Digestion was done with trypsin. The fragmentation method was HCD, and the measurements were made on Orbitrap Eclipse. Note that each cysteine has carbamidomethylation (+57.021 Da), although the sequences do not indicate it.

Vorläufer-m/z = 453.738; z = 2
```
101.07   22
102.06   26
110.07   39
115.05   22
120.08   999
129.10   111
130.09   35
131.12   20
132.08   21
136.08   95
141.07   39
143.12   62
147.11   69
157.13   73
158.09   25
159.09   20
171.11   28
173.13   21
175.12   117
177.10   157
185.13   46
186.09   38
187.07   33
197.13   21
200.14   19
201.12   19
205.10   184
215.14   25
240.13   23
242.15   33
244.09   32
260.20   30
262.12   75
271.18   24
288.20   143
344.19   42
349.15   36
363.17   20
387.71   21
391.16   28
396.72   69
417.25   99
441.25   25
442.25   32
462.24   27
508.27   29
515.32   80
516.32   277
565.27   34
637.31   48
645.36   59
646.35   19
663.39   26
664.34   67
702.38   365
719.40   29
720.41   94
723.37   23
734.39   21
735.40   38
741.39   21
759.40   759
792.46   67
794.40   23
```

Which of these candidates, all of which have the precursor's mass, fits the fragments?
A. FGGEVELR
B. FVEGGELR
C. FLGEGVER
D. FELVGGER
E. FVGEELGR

Pick A, FGGEVELR.

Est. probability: 99%
Assigned peaks:
102.06 → E immonium
115.05 → int. GG
120.08 → F immonium
158.09 → y1-NH3
175.12 → y1
177.10 → a2
187.07 → int. GE
205.10 → b2
244.09 → int. GGE
262.12 → b3
271.18 → y2-NH3
288.20 → y2
363.17 → a4
391.16 → b4
417.25 → y3
516.32 → y4
645.36 → y5
702.38 → y6
741.39 → y7-H2O
759.40 → y7